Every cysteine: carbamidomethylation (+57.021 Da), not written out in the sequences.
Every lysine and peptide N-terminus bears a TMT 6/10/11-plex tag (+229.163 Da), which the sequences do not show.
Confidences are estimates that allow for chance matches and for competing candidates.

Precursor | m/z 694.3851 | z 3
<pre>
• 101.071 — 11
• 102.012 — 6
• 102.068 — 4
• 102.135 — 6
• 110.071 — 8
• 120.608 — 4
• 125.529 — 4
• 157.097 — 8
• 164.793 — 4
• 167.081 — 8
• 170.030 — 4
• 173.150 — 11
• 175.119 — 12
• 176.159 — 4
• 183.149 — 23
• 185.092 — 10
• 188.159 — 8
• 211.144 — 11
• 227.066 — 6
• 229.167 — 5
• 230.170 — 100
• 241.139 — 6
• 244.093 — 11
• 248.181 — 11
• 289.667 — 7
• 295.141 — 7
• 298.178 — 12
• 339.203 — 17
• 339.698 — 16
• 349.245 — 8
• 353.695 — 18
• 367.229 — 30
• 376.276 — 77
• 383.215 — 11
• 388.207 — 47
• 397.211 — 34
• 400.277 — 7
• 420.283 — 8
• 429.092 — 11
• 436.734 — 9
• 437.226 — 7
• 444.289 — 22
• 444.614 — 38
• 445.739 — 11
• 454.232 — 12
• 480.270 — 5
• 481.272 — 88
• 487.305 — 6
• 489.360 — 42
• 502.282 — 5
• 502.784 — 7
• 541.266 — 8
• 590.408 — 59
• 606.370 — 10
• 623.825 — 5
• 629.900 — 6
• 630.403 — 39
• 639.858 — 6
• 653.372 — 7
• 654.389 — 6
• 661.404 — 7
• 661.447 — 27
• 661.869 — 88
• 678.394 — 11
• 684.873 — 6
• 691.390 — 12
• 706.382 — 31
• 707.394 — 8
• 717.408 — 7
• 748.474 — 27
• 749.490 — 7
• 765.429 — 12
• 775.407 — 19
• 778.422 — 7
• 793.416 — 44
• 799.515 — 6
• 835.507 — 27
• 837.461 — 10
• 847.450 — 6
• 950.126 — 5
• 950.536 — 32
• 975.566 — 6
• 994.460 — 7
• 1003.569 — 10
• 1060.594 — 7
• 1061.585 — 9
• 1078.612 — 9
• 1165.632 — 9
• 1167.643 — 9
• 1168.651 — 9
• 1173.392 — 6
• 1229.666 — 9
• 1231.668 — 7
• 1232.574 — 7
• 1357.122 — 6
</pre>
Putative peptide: HNPQSPLQDSSATLK
Assignment confidence: 0.99
Also possible: none
Modified residues: only the fixed ones
Chemical formula: C84[13C]8H151N23[15N]2O29
Precursor error: +0.8 ppm
Protein: Protein deacetylase HDAC6 (Hdac6, A0A8I6GM68)
Location: 17-31
Taxon: Rattus norvegicus
Neutral mass: 2080.133 Da
Fragment matches:
* 230.170 = whole tag
* 481.272 = b2
* 376.276 = y1
* 590.408 = y3
* 388.207 = b5-18^2+
* 793.416 = b5
* 489.360 = y2
* 397.211 = b5^2+
* 950.536 = y7
* 706.382 = b4
* 367.229 = b1
* 661.447 = y4
* 748.474 = y5
* 835.507 = y6
* 183.149 = int. PL-28
* 775.407 = b5-18
* 353.695 = b4^2+
* 339.203 = int. PLQ
* 454.232 = int. PLQD
* 298.178 = int. SPL
* 445.739 = b6^2+
* 211.144 = int. PL
* 101.071 = immonium Q
* 244.093 = int. QD
* 185.092 = int. SP
* 436.734 = b6-18^2+
* 167.081 = int. SP-18
* 110.071 = immonium H
* 157.097 = int. SP-28
* 437.226 = b6-17^2+
* 1060.594 = y8-18
* 289.667 = b3^2+
* 241.139 = b2^2+
* 623.825 = b9^2+
* 502.282 = b7^2+

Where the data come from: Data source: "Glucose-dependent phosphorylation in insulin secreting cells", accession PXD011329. Species of origin: Rattus norvegicus. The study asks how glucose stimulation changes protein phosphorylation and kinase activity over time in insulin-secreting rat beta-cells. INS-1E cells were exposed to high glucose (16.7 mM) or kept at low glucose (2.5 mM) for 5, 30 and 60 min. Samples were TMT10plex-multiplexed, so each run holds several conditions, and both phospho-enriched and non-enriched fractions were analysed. Conditions of this sample: strain: INS-1E; material: cell lysate; medium: Krebs-Ringer bicarbonate HEPES buffer; multiplexed conditions: high glucose 16.7 mM and low glucose 2.5 mM at 5, 30 and 60 min. The peptides come from proteins digested with trypsin. Data were collected on LTQ Orbitrap Elite.